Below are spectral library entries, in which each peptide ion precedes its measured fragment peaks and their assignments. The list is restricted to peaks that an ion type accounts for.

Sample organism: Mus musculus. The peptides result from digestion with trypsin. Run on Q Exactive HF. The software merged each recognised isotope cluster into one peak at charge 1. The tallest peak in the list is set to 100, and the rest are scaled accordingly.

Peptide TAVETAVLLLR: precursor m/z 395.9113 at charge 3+
(143.118,1) = internal AV-28
(145.097,10) = a2
(158.093,3) = y1-17
(171.113,2) = internal AV
(173.092,11) = b2
(175.119,24) = y1
(199.180,6) = internal LL-28
(201.124,5) = internal VE-28
(227.175,7) = internal LL
(229.118,5) = internal VE
(254.150,2) = b3-18
(271.176,8) = y2-17
(272.160,6) = b3
(288.203,25) = y2
(300.156,1) = internal AVE
(373.209,2) = a4
(384.261,2) = y3-17
(401.203,6) = b4
(401.287,71) = y3
(502.251,3) = b5
(514.371,100) = y4
(555.277,14) = b6-18
(573.289,9) = b6
(613.440,25) = y5
(654.343,1) = b7-18
(684.475,5) = y6
(785.529,2) = y7
How sure: almost certain

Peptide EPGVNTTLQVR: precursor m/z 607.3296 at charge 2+
(175.119,21) = y1
(209.092,24) = b2-18
(402.246,5) = y3
(616.378,20) = y5
(717.425,39) = y6
(814.444,26) = y7-17
(831.467,100) = y7
(970.533,28) = y9-17
(1084.605,6) = y10
How sure: almost certain

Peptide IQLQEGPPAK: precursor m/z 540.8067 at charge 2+
(147.113,6) = y1
(169.097,3) = internal PA
(187.071,3) = internal EG
(200.140,2) = y2-18
(214.155,3) = a2
(225.123,14) = b2-17
(242.150,42) = b2
(315.203,3) = y3
(355.234,4) = b3
(394.245,2) = y4-18
(412.256,27) = y4
(469.277,26) = y5
(580.308,3) = y6-18
(598.319,23) = y6
(709.354,17) = y7-17
(726.379,21) = y7
(839.463,100) = y8
(949.512,20) = y9-18
(950.495,12) = y9-17
(967.519,6) = y9
How sure: almost certain

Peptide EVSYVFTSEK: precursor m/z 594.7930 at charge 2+
(147.113,20) = y1
(201.124,95) = a2
(211.108,11) = b2-18
(223.108,23) = internal SY-28
(229.119,13) = b2
(247.144,3) = internal VF
(251.103,10) = internal SY
(258.145,6) = y2-18
(276.156,6) = y2
(298.140,6) = b3-18
(350.171,3) = internal VSY
(363.188,20) = y3
(461.205,11) = b4-18
(464.236,32) = y4
(611.305,75) = y5
(710.371,81) = y6
(873.440,26) = y7
(960.466,100) = y8
How sure: almost certain

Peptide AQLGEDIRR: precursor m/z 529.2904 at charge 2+
(175.119,10) = y1
(183.076,3) = b2-17
(200.103,8) = b2
(444.304,3) = y3
(520.287,1) = precursor-18^2
(728.370,4) = y6-17
(745.395,2) = y6
(841.454,3) = y7-17
(858.478,8) = y7
(883.463,2) = b8
(986.535,1) = y8
(1057.575,100) = precursor
How sure: almost certain

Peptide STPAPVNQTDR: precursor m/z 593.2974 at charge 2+
(141.102,7) = internal PA-28
(161.092,2) = a2
(169.097,12) = internal PA
(169.134,3) = internal PV-28
(175.119,4) = y1
(189.087,4) = b2
(197.129,1) = internal PV
(268.129,2) = b3-18
(450.731,3) = y8^2
(633.297,7) = y5
(732.366,2) = y6
(829.417,100) = y7
(900.454,5) = y8
(997.507,45) = y9
How sure: almost certain